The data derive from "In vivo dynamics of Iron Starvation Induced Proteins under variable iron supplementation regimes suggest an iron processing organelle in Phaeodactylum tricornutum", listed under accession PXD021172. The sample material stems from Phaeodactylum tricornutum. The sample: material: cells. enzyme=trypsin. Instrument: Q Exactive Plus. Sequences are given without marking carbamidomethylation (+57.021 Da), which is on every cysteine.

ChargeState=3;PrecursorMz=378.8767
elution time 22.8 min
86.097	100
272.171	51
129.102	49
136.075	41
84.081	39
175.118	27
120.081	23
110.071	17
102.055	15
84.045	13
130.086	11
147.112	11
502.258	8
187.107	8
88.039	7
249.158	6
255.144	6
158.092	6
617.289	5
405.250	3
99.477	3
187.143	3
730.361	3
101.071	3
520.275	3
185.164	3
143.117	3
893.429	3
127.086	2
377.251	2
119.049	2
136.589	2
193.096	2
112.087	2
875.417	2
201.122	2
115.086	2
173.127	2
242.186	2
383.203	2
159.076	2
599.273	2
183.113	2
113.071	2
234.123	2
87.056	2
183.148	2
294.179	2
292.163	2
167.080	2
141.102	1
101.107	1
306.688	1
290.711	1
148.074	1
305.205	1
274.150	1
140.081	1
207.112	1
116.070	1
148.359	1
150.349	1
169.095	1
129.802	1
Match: IKYLDTEPR (confidence 99%)
PTMs: none | Precursor mass error: +0.2 ppm | Explained intensity: 65% | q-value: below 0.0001 | Protein match: AAA+ ATPase domain-containing protein (PTTT1_LOCUS27488, A0A8J9T7K3) | Residues: 776-784 | Organism: Phaeodactylum tricornutum | Neutral mass: 1133.608 Da | Stretches of unproven order: I1-K2, T6-E7
Ions assigned:
86.097	100 [imm. L/I]
272.171	51 [y2]
129.102	49 [unassigned]
136.075	41 [imm. Y]
84.081	39 [imm. K-17]
175.118	27 [y1]
120.081	23 [unassigned]
110.071	17 [unassigned]
102.055	15 [imm. E]
84.045	13 [imm. E-18]
130.086	11 [unassigned]
147.112	11 [unassigned]
502.258	8 [y4]
187.107	8 [unassigned]
88.039	7 [imm. D]
249.158	6 [unassigned]
255.144	6 [y2-17]
158.092	6 [y1-17]
617.289	5 [y5]
405.250	3 [b3]
99.477	3 [unassigned]
187.143	3 [unassigned]
730.361	3 [y6]
101.071	3 [unassigned]
520.275	3 [KYLD internal]
185.164	3 [unassigned]
143.117	3 [unassigned]
893.429	3 [y7]
127.086	2 [unassigned]
377.251	2 [a3]
119.049	2 [unassigned]
136.589	2 [y2^2]
193.096	2 [unassigned]
112.087	2 [imm. R-17]
875.417	2 [y7-18]
201.122	2 [unassigned]
115.086	2 [unassigned]
173.127	2 [unassigned]
242.186	2 [b2]
383.203	2 [y3-18]
159.076	2 [unassigned]
599.273	2 [y5-18]
183.113	2 [unassigned]
113.071	2 [unassigned]
234.123	2 [unassigned]
87.056	2 [unassigned]
183.148	2 [unassigned]
294.179	2 [unassigned]
292.163	2 [KY internal]
167.080	2 [unassigned]
141.102	1 [unassigned]
101.107	1 [imm. K]
306.688	1 [unassigned]
290.711	1 [unassigned]
148.074	1 [unassigned]
305.205	1 [unassigned]
274.150	1 [unassigned]
140.081	1 [unassigned]
207.112	1 [unassigned]
116.070	1 [unassigned]
148.359	1 [unassigned]
150.349	1 [unassigned]
169.095	1 [unassigned]
129.802	1 [unassigned]